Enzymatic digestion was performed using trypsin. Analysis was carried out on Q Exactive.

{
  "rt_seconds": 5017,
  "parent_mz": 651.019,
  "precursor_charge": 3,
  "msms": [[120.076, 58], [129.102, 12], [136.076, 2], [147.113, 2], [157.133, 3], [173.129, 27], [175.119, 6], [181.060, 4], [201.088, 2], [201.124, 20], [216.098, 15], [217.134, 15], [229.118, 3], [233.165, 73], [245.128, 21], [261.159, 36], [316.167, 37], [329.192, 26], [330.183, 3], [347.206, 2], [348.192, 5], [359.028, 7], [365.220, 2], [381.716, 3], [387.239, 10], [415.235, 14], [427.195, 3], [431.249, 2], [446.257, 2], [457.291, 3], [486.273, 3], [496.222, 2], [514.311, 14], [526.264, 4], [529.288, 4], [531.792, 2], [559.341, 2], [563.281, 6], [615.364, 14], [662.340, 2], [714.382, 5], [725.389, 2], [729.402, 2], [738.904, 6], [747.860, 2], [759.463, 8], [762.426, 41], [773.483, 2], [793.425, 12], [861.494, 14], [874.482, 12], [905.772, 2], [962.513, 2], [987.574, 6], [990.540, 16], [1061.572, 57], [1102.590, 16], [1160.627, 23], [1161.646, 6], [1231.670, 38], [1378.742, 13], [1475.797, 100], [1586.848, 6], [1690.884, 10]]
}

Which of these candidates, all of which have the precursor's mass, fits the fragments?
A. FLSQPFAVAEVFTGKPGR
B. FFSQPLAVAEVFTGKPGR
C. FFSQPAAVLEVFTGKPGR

Answer: A (FLSQPFAVAEVFTGKPGR). In terms of matched b and y ions, the counts are 18 for A, 13 for B and 10 for C.

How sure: 99%
Peaks accounted for:
| m/z | ion |
|---|---|
| 173.129 | internal LS-CO |
| 175.119 | y1+ |
| 201.088 | internal AE |
| 201.124 | internal LS |
| 216.098 | internal SQ |
| 217.134 | internal PF-CO |
| 229.118 | internal EV |
| 233.165 | a2+ |
| 245.128 | internal PF |
| 261.159 | b2+ |
| 316.167 | internal PFA |
| 329.192 | y3+ |
| 330.183 | b3-H2O+ |
| 348.192 | b3+ |
| 381.716 | y7++ |
| 415.235 | internal PFAV |
| 431.249 | y8++ |
| 457.291 | y4+ |
| 486.273 | internal PFAVA |
| 514.311 | y5+ |
| 615.364 | y6+ |
| 729.402 | y14-H2O++ |
| 762.426 | y7+ |
| 793.425 | y15-H2O++ |
| 861.494 | y8+ |
| 990.540 | y9+ |
| 1061.572 | y10+ |
| 1160.627 | y11+ |
| 1231.670 | y12+ |
| 1378.742 | y13+ |
| 1475.797 | y14+ |
| 1586.848 | y15-NH3+ |
| 1690.884 | y16+ |